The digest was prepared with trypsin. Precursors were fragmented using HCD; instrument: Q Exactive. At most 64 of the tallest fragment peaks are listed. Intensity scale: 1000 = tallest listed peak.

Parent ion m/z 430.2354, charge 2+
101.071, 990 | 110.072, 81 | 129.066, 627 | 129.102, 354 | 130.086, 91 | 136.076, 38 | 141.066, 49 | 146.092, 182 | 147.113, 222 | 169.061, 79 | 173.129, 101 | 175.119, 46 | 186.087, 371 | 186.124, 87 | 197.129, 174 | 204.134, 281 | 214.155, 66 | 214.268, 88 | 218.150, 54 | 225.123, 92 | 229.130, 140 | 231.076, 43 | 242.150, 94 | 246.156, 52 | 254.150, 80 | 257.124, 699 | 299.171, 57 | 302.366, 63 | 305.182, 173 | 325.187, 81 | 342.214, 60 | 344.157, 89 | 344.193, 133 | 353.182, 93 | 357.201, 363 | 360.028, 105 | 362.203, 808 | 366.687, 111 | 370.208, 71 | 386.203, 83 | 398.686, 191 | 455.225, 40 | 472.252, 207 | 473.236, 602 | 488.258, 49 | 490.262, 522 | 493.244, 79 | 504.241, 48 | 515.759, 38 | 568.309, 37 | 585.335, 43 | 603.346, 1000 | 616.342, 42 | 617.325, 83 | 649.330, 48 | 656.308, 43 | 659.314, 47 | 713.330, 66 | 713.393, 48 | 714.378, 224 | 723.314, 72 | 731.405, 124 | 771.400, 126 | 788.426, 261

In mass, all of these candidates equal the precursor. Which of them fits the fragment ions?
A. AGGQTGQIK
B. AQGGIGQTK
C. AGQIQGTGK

C: AGQIQGTGK. Matched b and y ions stand at 5 for A, 4 for B and 11 for C.

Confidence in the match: high
Marked peaks:
603.346 y6+
101.071 a2+
362.203 y4+
257.124 b3+
129.066 b2+
473.236 y5-NH3+
490.262 y5+
186.087 internal GQ
357.201 y7-H2O++
129.102 y1-H2O+
204.134 y2+
788.426 y8+
714.378 y7-NH3+
147.113 y1+
472.252 y5-H2O+
305.182 y3+
229.130 a3+
344.193 y4-H2O+
771.400 y8-NH3+
731.405 y7+
242.150 internal QI
353.182 b4-NH3+
130.086 y1-NH3+
344.157 internal QGTG
186.124 y2-H2O+
386.203 y8-NH3++
370.208 b4+
214.155 internal QI-CO
342.214 a4+
299.171 internal GQI
713.393 y7-H2O+
585.335 y6-H2O+